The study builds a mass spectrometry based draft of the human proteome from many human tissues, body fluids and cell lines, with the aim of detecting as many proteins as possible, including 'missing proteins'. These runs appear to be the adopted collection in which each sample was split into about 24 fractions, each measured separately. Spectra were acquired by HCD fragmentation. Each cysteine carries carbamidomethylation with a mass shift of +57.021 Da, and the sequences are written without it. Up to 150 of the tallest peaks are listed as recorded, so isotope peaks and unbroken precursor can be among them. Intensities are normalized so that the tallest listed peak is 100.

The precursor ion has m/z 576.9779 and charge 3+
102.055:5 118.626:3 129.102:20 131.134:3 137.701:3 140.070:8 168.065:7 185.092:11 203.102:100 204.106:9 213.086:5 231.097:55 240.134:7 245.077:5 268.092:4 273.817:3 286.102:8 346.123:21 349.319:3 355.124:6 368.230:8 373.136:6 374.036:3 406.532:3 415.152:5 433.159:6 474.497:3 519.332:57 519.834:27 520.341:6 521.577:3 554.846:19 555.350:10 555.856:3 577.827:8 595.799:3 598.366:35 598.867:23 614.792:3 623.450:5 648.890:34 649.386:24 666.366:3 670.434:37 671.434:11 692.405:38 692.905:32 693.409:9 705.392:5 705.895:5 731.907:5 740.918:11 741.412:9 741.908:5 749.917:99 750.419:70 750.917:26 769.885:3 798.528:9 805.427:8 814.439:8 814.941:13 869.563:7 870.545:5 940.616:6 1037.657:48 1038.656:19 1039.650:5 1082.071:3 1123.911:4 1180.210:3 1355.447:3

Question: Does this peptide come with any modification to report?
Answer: Yes, the following: deamidation on N3.

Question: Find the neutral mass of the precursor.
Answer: Neutral mass: 1727.912 Da; formula: (m/z − 1.00728) × 3.

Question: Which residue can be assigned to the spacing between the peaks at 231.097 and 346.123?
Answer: Observed 115.026, residue mass 115.027, matched to asparagine (N) with deamidation.

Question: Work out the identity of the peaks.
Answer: 670.434 y_6 | 798.528 y_7 | 869.563 y_8 | 1037.657 y_10 | 519.332 y_10 2+ | 554.846 y_11 2+ | 598.366 y_12 2+ | 648.890 y_13 2+ | 692.405 y_14 2+ | 749.917 y_15 2+ | 814.439 y_16 2+ | 231.097 b_2 | 346.123 b_3 | 433.159 b_4 | 740.918 y_15-H2O 2+ | 805.427 y_16-H2O 2+ | 213.086 b_2-H2O | 203.102 a_2 | 240.134 APA internal | 245.077 EN(deam) internal | 368.230 PAAK internal | 102.055 E immonium | 204.106 a_2 iso1 | 519.834 y_10 2+ iso1 | 520.341 y_10 2+ iso2 | 555.350 y_11 2+ iso1 | 555.856 y_11 2+ iso2 | 598.867 y_12 2+ iso1 | 649.386 y_13 2+ iso1 | 671.434 y_6 iso1 | 692.905 y_14 2+ iso1 | 693.409 y_14 2+ iso2 | 750.419 y_15 2+ iso1 | 750.917 y_15 2+ iso2 | 814.941 y_16 2+ iso1 | 1038.656 y_10 iso1 | 1039.650 y_10 iso2

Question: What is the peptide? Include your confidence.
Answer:
- TEN(deam)STSAPAAKPKRAKA	0.99

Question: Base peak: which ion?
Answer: The peak at m/z 203.102 comes from a_2, that is, the first 2 residues (TE), charge 1+, minus CO.

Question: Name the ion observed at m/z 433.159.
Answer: You are looking at b_4 at m/z 433.159, which corresponds to the first 4 residues (TENS), charge 1+.

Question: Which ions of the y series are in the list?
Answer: y6, y7, y8, y10, y11, y12, y13, y14, y15 and y16.